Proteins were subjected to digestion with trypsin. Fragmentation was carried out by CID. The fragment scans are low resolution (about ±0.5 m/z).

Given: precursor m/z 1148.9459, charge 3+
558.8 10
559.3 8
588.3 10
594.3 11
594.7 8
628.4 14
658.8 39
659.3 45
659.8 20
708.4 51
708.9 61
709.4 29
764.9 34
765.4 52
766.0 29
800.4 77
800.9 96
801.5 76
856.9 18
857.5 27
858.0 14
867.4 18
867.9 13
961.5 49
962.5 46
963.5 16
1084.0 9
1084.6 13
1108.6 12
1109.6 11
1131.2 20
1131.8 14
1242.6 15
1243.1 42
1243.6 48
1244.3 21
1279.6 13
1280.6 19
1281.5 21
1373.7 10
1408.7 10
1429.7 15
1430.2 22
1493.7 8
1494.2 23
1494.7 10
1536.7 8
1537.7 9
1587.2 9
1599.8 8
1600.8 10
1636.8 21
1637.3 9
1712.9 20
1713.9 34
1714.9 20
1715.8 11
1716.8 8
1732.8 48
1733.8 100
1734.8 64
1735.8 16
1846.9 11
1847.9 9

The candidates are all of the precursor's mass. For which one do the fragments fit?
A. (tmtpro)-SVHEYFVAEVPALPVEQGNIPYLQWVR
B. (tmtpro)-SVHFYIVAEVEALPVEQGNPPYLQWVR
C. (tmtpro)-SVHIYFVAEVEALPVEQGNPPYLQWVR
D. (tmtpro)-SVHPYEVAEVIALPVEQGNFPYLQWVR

Option D.

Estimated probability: 99%
Ion assignments: [(588.3, "y(4)"), (961.5, "y(7)"), (1108.6, "y(8)"), (1279.6, "y(10)"), (1536.7, "y(12)"), (1732.8, "y(14)"), (867.4, "y(14)++"), (628.4, "b(3)"), (558.8, "b(7)++"), (594.3, "b(8)++"), (659.3, "b(9)++"), (708.9, "b(10)++"), (765.4, "b(11)++"), (1599.8, "b(12)"), (800.9, "b(12)++"), (1712.9, "b(13)"), (857.5, "b(13)++"), (1084.0, "b(17)++"), (1243.1, "b(20)++"), (1429.7, "b(23)++"), (1493.7, "b(24)++"), (1537.7, "y(12) iso1")]